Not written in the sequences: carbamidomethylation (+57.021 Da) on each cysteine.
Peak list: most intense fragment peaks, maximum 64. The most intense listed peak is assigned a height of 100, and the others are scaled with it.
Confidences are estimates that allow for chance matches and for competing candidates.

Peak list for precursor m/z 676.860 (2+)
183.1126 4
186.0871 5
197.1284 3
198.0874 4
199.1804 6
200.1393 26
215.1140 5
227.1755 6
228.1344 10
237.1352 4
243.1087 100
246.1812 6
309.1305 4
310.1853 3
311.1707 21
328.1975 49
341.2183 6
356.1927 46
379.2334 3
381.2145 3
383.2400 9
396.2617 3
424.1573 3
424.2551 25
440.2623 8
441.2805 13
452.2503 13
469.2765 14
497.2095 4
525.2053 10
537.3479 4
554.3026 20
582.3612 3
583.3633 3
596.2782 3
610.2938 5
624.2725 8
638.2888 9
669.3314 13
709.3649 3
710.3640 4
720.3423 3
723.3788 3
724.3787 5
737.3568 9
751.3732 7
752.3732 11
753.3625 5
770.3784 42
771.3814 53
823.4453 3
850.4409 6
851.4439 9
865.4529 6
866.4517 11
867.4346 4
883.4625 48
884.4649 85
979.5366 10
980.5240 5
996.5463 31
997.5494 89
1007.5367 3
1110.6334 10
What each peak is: internal AN (186.09), internal IL-CO (199.18), internal NI-CO (200.14), a3+ (215.11), internal IL (227.18), internal NI (228.13), internal HV (237.14), b3+ (243.11), y2+ (246.18), internal NGH (309.13), a4+ (328.20), internal NIL (341.22), b4+ (356.19), y3+ (383.24), internal DNGH (424.16), y4+ (440.26), a5+ (441.28), b5-NH3+ (452.25), b5+ (469.28), y5+ (554.30), b6+ (582.36), b6+ 13C (583.36), y6+ (669.33), y7-H2O+ (752.37), y7+ (770.38), y7+ 13C (771.38), y8-H2O+ (865.45), y8-H2O+ 13C (866.45), y8+ (883.46), y8+ 13C (884.46), y9+ (996.55), y9+ 13C (997.55)
Hits:
  GANILLTDNGHVK via the M+1 peak (90%)
Mods: none
Formula: C58H98N18O19
Explained intensity: 79%
Bonds covered: 9 of 12
Protein match: Mitogen-activated protein kinase kinase kinase kinase 3 (MAP4K3, Q8IVH8)
Species: Homo sapiens
Precursor neutral mass: 1351.705 Da (M+1 peak)
Residues whose order the peaks leave open: G1-N3, V12-K13

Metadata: This sample is of Homo sapiens origin. Digestion: trypsin. MS/MS fragmentation: HCD.